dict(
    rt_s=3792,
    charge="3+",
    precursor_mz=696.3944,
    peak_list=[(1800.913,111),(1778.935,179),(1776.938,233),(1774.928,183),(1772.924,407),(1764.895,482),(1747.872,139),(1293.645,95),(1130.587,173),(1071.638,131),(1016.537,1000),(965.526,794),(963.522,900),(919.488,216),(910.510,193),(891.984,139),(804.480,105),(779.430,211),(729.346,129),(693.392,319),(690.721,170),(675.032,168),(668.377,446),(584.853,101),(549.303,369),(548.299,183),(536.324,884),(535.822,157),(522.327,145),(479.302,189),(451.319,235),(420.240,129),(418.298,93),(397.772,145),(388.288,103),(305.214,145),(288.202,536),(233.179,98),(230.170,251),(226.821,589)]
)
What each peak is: 1016.537 is y8; 536.324 is b4 2+; 288.202 is y2; 693.392 is y5; 919.488 is y7; 779.430 is b8 2+; 479.302 is b3 2+; 1130.587 is y9; 690.721 is prec-NH3 3+; 397.772 is b2 2+; 305.214 is cleaved tag; 891.984 is b10-NH3 2+; 1071.638 is b4; 729.346 is internal-PPEYIE; 584.853 is b5 2+; 1293.645 is y10
Top hit: [TMTpro]-GK[TMTpro]YNPPEYIELR [very high, 99%]
Modified residues: a TMTpro tag on the N-terminus and a TMTpro tag on K2 | Chemical formula: C84[13C]14H153N19[15N]4O26 | Backbone bonds with an ion: 7 of 11 | Species: Bdellovibrio bacteriovorus | Observed mass: 2086.161 Da

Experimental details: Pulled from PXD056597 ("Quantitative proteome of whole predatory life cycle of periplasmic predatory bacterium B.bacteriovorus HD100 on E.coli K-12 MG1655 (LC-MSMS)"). Material from Bdellovibrio bacteriovorus HD100 was analysed. Sample conditions: strain: HD100 and K-12 MG1655; material: cell pellet; genotype: wild type; medium: Ca/HEPES buffer. Protein cleavage by trypsin. Spectra from Orbitrap Fusion Lumos.